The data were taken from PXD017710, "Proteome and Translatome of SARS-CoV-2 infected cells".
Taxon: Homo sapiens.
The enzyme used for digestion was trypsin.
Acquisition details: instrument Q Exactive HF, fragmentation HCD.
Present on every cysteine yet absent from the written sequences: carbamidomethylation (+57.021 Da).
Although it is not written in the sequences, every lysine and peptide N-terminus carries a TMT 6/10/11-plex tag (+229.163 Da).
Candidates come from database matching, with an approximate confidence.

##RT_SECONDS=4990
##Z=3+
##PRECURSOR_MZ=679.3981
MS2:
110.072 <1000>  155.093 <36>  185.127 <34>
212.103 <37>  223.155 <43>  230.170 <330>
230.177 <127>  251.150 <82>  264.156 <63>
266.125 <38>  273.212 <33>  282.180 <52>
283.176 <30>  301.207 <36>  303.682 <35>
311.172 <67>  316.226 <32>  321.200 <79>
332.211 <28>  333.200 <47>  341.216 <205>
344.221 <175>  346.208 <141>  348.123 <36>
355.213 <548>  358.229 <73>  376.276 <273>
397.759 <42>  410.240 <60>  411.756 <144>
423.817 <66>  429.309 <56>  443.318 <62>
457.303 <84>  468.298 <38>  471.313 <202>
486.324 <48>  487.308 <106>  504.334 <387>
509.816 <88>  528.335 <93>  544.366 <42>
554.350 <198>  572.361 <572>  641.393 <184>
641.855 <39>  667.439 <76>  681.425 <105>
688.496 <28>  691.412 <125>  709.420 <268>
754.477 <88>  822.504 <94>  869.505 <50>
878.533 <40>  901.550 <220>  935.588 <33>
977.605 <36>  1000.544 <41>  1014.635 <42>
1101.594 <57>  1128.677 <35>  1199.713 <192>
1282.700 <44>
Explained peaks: y1 +K at 376.276 | y2 +Q at 504.334 | y3 +H at 641.393 | y3++ at 321.200 | y4 +L at 754.477 | y5 +D at 869.505 | y6 +M at 1000.544 | y7 +T at 1101.594 | b1 +A at 301.207 | b2 +G at 358.229 | b3 +L at 471.313 | b4 +T at 572.361 | b5 +H at 709.420 | b5++ at 355.213 | b6 +I at 822.504 | b6++ at 411.756 | b7 +I at 935.588 | b7++ at 468.298 | b10 +TMD at 1282.700 | b10++ at 641.855 | y2-H2O at 486.324 | y2-NH3 at 487.308 | b4-H2O at 554.350 | b5-H2O at 691.412 | b5-H2O++ at 346.208 | b8-H2O++ at 509.816 | a1 at 273.212 | a3 at 443.318 | a4 at 544.366 | a5 at 681.425 | int HI-CO at 223.155 | int HI at 251.150 | int HQ at 266.125 | int TMD at 348.123 | imm(H) at 110.072 | tag ion at 230.170
Suggested sequence: AGLTHIITMDLHQK (confidence 50%); alternatively AGLTHLITMDLHQK (confidence 50%)